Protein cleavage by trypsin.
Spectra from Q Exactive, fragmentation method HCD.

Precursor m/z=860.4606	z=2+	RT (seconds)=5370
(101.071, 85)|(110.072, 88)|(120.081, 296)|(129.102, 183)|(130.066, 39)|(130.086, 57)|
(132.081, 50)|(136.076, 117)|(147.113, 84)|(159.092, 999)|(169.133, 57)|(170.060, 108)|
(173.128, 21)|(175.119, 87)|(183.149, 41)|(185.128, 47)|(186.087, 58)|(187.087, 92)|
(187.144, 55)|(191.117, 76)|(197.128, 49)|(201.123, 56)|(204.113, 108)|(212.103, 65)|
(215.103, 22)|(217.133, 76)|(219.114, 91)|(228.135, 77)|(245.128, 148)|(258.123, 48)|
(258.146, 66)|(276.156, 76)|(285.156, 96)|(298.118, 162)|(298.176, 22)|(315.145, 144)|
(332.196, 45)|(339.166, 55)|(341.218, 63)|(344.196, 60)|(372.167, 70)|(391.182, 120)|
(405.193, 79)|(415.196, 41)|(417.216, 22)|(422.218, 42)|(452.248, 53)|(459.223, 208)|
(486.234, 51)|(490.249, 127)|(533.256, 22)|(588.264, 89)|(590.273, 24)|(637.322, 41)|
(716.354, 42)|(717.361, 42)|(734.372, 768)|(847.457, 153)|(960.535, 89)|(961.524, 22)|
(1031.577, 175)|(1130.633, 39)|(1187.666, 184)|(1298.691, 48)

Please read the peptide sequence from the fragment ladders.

The precursor has m/z 860.4606 and charge 2+, which gives a neutral mass of 1718.907 Da.

The y-ion series, read from the C-terminus, with a start of 19.018 (water plus a proton):
y1 147.113: +128.095 = K
y2 276.156: +129.043 = E
y3 391.182: +115.026 = D
y4 490.249: +99.067 = V
y5 637.322: +147.073 = F
y6 734.372: +97.050 = P
y7 847.457: +113.085 = L/I
y8 960.535: +113.078 = L/I
y9 1031.577: +71.042 = A
y10 1130.633: +99.056 = V
y11 1187.666: +57.033 = G
The last y ion falls 532.25 short of MH+, which corresponds to a stretch that the mass alone does not identify

We read the b series from the N-terminus, starting from a proton (1.007):
b2 219.114: +218.107 = a gap that may be A + F (this step gives no order)
b3 405.193: +186.079 = W
b4 533.256: +128.063 = Q
b5 590.273: +57.017 = G

Putting the steps together: (218.107 Da)WQGVALLPFVDEK. This is not a full sequence. Leu and Ile weigh the same, so both are written L.

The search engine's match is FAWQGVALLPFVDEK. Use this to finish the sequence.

The gap of 218.107 is FA, calculated 218.106.
The whole peptide comes to 1718.903 Da, against 1718.907 measured.

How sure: 0.99
Explained peaks: [(159.09, "imm W"), (734.37, "y6"), (120.08, "imm F"), (459.22, "PFVD internal"), (1187.67, "y11"), (129.10, "y1-H2O"), (1031.58, "y9"), (847.46, "y7"), (245.13, "PF internal"), (315.15, "WQ internal"), (490.25, "y4"), (391.18, "y3"), (285.16, "QGV internal"), (219.11, "b2"), (588.26, "PFVDE internal"), (960.54, "y8"), (101.07, "imm Q"), (147.11, "y1"), (405.19, "b3"), (228.14, "GVA internal"), (217.13, "PF-CO internal"), (191.12, "a2"), (276.16, "y2"), (372.17, "WQG internal"), (258.15, "y2-H2O"), (341.22, "GVAL internal"), (344.20, "PFV internal"), (186.09, "QG internal"), (130.09, "y1-NH3"), (258.12, "AW internal"), (1298.69, "y12-NH3"), (185.13, "AL internal"), (716.35, "y6-H2O"), (637.32, "y5"), (1130.63, "y10"), (590.27, "b5"), (215.10, "VD internal"), (533.26, "b4")]